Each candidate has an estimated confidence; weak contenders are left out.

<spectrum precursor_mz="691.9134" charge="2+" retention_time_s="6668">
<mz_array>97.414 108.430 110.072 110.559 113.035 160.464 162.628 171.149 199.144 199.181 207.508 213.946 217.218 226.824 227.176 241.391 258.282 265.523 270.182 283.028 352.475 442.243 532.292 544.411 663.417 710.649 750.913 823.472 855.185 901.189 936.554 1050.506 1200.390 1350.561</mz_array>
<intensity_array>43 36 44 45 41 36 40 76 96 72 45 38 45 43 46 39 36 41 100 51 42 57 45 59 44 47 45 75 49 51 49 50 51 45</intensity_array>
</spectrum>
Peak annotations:
532.292 → y4+
199.144 → b2+
270.182 → b3+
171.149 → a2+
What it could be:
* VVALLNIQPM[Oxidation]LR (90%)
Modifications: oxidation on M10
Calculated mass: 1381.8115 Da
Share of listed intensity explained: 18%
Bonds covered: 3 of 11
Measured neutral mass: 1381.812 Da

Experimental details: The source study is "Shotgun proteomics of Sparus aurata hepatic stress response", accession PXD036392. Sampled organism(s): Sparus aurata. Liver proteins extracted in urea/thiourea/CHAPS, cleaned up, SP3 digestion with Trypsin/LysC; 500 ng peptides on nanoLC (50 cm C18 EASY-Spray) coupled to Q Exactive, positive-mode DDA top-10 HCD, label-free. enzyme=trypsin. Instrument for these spectra: Q Exactive.